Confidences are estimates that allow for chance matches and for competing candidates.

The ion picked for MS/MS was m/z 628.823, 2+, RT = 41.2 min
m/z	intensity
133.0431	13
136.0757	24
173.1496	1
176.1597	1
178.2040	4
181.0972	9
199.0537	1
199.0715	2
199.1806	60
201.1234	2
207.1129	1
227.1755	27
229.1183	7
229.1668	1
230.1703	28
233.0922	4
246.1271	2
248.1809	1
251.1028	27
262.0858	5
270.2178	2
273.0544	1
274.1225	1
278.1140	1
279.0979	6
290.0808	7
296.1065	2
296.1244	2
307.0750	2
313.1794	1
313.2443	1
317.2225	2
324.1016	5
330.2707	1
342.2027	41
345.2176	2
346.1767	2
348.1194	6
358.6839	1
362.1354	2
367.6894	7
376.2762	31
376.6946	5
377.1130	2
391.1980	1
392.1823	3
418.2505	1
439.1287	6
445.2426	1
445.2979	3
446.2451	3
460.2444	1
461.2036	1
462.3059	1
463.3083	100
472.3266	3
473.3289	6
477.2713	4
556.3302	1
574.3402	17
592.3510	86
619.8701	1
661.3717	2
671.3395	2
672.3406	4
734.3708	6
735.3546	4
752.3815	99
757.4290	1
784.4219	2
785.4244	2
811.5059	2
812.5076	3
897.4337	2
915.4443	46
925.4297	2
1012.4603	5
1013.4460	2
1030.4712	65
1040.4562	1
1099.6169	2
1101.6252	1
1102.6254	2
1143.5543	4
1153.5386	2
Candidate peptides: {"LLDYC[+57.0215]ESK[+229.1629]": 0.99}
Modifications: carbamidomethylation on C5 and a TMT 6/10/11-plex tag on K8
Theoretical neutral mass: 1255.6321 Da
Share of listed intensity explained: 87%
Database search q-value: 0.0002
Neutral mass: 1255.631 Da
Order not fixed by the main ion series: none
Annotated peaks: 133.0431 imm. C(cam) | 136.0757 imm. Y | 199.1806 a2 | 201.1234 int. LD-CO | 227.1755 b2 | 229.1183 int. LD | 230.1703 tag ion | 251.1028 int. DY-CO | 262.0858 int. C[+57.0215]E-CO | 279.0979 int. DY | 290.0808 int. C[+57.0215]E | 296.1065 int. YC[+57.0215]-CO | 324.1016 int. YC[+57.0215] | 342.2027 b3 | 367.6894 y4-H2O++ | 376.2762 y1 | 376.6946 y4++ | 377.1130 int. C[+57.0215]ES | 392.1823 int. LDY | 439.1287 int. DYC[+57.0215] | 445.2979 y2-H2O | 463.3083 y2 | 574.3402 y3-H2O | 592.3510 y3 | 734.3708 y4-H2O | 735.3546 y4-NH3 | 752.3815 y4 | 897.4337 y5-H2O | 915.4443 y5 | 1012.4603 y6-H2O | 1013.4460 y6-NH3 | 1030.4712 y6 | 1143.5543 y7

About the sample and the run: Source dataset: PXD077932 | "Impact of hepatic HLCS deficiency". The sample was taken from Mus musculus. The sample was digested using trypsin. Acquired on Orbitrap Fusion Lumos with HCD.